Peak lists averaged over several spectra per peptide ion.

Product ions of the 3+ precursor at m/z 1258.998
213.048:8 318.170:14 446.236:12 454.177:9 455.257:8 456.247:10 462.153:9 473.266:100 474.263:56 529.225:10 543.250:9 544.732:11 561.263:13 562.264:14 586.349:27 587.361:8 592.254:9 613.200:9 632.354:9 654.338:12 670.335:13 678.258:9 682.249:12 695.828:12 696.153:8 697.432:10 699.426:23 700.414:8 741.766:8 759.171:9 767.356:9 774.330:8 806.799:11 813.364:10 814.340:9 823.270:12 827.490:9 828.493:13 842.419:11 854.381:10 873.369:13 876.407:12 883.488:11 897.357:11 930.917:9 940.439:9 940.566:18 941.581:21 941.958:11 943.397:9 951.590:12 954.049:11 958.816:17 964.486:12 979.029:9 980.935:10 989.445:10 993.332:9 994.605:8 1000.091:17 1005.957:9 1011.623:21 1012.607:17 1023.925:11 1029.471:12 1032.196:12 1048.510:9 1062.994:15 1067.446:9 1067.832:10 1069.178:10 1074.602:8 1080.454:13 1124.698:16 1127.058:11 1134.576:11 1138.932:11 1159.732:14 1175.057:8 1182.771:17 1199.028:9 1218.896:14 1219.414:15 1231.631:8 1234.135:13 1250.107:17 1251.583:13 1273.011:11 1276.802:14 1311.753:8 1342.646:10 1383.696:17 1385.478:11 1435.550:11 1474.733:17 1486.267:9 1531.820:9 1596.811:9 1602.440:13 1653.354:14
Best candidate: AFVGADPSADWLVDNFGFTILDIWLALQILPTQK
ID confidence: good
Molecular formula: C180H268N40O49
Interpreted peaks: b3 = 318.17 | b5 = 446.24 | y4-H2O = 455.26 | y4-NH3 = 456.25 | y4 = 473.27 | y4 isotope = 474.26 | b6-H2O = 543.25 | b6 = 561.26 | y5 = 586.35 | y5 isotope = 587.36 | y6 = 699.43 | y7 = 827.49 | y8 = 940.57 | y8 isotope = 941.58 | y9-NH3 = 994.61 | y9 = 1011.62 | y10 = 1124.70

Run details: Derived from Zea mays. Peptide fragmentation: CID.